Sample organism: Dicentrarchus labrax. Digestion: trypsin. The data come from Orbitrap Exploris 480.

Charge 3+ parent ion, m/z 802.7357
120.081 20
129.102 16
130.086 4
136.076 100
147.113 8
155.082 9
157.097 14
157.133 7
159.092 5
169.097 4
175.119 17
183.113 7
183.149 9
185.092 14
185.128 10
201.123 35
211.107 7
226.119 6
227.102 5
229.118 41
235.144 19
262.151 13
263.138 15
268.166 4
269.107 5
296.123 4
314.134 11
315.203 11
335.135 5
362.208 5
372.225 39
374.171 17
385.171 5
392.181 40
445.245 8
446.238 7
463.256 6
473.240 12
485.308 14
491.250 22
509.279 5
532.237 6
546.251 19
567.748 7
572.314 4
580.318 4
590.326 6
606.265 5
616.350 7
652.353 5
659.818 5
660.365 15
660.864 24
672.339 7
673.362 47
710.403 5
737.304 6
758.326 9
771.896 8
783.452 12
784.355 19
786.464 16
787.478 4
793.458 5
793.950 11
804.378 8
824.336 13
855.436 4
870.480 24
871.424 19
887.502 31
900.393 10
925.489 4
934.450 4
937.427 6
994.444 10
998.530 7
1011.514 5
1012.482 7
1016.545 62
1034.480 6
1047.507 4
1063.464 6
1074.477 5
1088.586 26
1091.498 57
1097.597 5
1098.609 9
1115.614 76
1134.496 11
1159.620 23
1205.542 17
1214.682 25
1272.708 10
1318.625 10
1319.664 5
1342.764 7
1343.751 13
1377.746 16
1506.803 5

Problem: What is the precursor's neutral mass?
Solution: 2405.185 Da, which is the difference m/z − 1.00728 multiplied by 3.

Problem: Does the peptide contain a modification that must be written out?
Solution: Yes, report deamidation on Q3.

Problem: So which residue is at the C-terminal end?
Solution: It is arginine (R).

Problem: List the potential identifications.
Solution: SPQ(deam)AGSEELYALAAFSGTHTIVR, probability 99%

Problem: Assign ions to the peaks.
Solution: 120.081 (immonium F); 136.076 (immonium Y); 157.097 (a2); 175.119 (y1); 185.092 (b2); 296.123 (b3-H2O); 314.134 (b3); 385.171 (b4); 509.279 (y9^2+); 580.318 (y11^2+); 783.452 (y7); 870.480 (y8); 900.393 (b9); 1011.514 (y19^2+); 1063.464 (b10); 1088.586 (y10); 1134.496 (b11); 1159.620 (y11); 1272.708 (y12); 1318.625 (b13); 1343.751 (y13); 1506.803 (y14)